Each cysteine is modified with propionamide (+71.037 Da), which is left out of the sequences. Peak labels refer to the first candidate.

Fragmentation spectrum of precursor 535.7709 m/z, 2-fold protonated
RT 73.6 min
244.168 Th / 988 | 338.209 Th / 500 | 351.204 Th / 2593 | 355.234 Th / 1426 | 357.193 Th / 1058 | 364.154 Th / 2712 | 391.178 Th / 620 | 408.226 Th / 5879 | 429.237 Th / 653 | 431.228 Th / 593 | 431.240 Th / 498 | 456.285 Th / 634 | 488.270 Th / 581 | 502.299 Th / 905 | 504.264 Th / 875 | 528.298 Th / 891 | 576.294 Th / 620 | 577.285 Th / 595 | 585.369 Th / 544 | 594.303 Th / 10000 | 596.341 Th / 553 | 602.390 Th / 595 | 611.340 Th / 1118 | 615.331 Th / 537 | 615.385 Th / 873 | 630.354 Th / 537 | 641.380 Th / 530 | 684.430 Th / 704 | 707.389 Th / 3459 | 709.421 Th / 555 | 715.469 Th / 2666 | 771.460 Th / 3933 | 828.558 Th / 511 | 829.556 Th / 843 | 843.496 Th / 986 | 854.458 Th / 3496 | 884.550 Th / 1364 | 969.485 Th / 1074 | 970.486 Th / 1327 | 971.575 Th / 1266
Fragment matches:
m/z 351.204: y3
m/z 408.226: y4
m/z 594.303: y5
m/z 707.389: y6
m/z 854.458: y7
m/z 969.485: y8
m/z 364.154: b3
m/z 357.193: int(IWG)
m/z 391.178: int(WGF)
m/z 504.264: int(FIWG)
Candidate sequences: {"TDFIWGFGK": "confident, 99%"}
Modified residues: none | Molecular formula: C53H71N11O13 | Calculated monoisotopic mass: 1069.5233 Da | Precursor mass error: +3.7 ppm | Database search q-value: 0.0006

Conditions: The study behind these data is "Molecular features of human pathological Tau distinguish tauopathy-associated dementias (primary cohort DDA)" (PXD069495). The sample was prepared from Homo sapiens. Experimental condition: material: cerebral cortex; clinical group: chronic traumatic encephalopathy; extract: sarkosyl-insoluble fraction. Peptides were generated by digestion with trypsin. Note that the instrument was timsTOF Pro.